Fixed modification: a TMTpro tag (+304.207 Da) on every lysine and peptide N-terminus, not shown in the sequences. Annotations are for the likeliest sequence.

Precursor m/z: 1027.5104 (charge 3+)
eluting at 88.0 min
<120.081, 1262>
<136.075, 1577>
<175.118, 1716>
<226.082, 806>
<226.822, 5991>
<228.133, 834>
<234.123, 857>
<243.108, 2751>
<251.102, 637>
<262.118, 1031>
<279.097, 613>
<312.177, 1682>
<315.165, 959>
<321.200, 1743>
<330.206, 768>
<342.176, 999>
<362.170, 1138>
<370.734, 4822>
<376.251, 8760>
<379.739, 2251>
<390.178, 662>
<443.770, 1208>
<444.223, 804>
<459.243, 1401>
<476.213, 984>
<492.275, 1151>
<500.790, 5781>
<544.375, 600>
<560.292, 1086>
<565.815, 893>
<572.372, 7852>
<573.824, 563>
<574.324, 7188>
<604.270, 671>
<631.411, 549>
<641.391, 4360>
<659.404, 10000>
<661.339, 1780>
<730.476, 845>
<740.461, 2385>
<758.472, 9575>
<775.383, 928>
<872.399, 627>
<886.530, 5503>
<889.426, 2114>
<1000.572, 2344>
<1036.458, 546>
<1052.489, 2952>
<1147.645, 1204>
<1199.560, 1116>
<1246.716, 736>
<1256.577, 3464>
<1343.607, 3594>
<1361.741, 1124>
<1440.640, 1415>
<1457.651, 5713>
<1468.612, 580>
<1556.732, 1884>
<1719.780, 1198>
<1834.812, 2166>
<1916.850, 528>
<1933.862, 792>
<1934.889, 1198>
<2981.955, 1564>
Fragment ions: y1 = 175.118, y2 = 312.177, y3 = 459.243, y4 = 560.292, y5 = 661.339, y6 = 775.383, y7 = 889.426, y8 = 1052.489, y9 = 1199.560, y10 = 1256.577, y11 = 1343.607, y12 = 1457.651, y13 = 1556.732, y14 = 1719.780, y15 = 1834.812, y16 = 1933.862, b1 = 376.251, b3 = 572.372, b4 = 659.404, b5 = 758.472, b6 = 886.530, b7 = 1000.572, b8 = 1147.645, b9 = 1246.716, b10 = 1361.741, y7-NH3 = 872.399, y16-NH3 = 1916.850, b4-H2O = 641.391, b5-H2O = 740.461, a3 = 544.375, a4 = 631.411, a5 = 730.476, VQ internal = 228.133, NF-CO internal = 234.123, QN internal = 243.108, DY-CO internal = 251.102, NF internal = 262.118, DY internal = 279.097, SVQ internal = 315.165, VQN internal = 342.176, FVD internal = 362.170, QNF internal = 390.178, NFVD internal = 476.213, immonium F = 120.081, immonium Y = 136.075
Sequence: APVSVQNFVDYVNSGFYNNTTFHR
Confidence in the match: 99%
Molecular formula: C134[13C]7H203N35[15N]2O41 | Matched intensity: 72% | Bond coverage: 22 of 23 | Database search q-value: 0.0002 | Observed mass: 3079.509 Da

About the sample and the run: Digestion: trypsin. Note that the instrument was Orbitrap Fusion Lumos.